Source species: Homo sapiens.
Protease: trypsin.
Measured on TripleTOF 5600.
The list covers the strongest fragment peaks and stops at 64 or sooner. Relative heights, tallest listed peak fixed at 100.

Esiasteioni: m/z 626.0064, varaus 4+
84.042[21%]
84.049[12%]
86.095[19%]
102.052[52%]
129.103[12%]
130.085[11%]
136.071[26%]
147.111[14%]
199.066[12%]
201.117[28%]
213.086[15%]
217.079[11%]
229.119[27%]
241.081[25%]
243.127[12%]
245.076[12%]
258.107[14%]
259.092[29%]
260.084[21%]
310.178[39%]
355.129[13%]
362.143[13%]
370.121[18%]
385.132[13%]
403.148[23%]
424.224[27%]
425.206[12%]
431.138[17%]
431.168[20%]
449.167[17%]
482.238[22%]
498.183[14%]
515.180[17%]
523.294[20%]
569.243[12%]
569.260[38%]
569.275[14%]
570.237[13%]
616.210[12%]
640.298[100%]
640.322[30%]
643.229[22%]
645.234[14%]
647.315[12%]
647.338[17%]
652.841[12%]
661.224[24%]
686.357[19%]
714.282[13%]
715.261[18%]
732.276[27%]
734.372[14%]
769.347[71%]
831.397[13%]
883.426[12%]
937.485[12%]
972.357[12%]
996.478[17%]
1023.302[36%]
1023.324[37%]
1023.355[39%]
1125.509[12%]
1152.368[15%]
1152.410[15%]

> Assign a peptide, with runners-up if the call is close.
TEGDEEAEEEQEENLEASGDYK (99%)

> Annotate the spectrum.
y_6 640.298 | y_7 769.347 | y_2 310.178 | y_5 569.260 | b_7 732.276 | b_6 661.224 | b_4 403.148 | b_6-H2O 643.229 | imm L/I 86.095 | y_9 996.478 | b_2-H2O 213.086 | y_1 147.111 | b_4-H2O 385.132 | y_3 425.206 | y_10 1125.509 | b_9-H2O 972.357 | y_1-H2O 129.103 | y_1-NH3 130.085

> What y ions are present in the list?
y1, y2, y3, y5, y6, y7, y9 and y10.

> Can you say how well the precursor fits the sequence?
The calculated m/z comes out at 626.0044, for an error of +3.2 ppm.

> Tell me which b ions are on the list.
b4, b6 and b7.

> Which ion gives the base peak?
Peak at m/z 640.298, assigned y_6: the last 6 residues (ASGDYK), charge 1+.